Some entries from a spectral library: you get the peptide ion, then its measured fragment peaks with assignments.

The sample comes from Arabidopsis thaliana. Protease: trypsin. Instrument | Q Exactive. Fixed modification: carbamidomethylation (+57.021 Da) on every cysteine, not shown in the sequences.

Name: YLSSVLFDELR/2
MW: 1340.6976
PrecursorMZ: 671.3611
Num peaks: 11
532.272 43 y4
662.843 23 prec-NH3^2
679.347 186 y5
714.611 22
731.534 23
792.427 327 y6
891.491 88 y7
978.533 191 y8
1065.562 999 y9
1121.180 41
1178.640 94 y10
Reliability: 0.99

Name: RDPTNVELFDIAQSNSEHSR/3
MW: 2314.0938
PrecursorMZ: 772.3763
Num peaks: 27
376.182 42
399.208 44 y3
463.235 100
464.193 65
508.232 46 y9^2
536.778 34 b9^2
565.289 27
584.281 125 b5
594.795 45
615.287 45 y5
683.352 118 b6
729.332 116 y6
767.039 40
812.396 479 b7
816.363 317 y7
909.373 35
925.485 333 b8
944.422 317 y8
998.432 51 y9-NH3
1015.462 612 y9
1073.559 61
1128.537 100 y10
1187.576 999 b10
1243.575 245 y11
1301.672 84
1372.690 107
1390.655 69 y12
Reliability: 0.99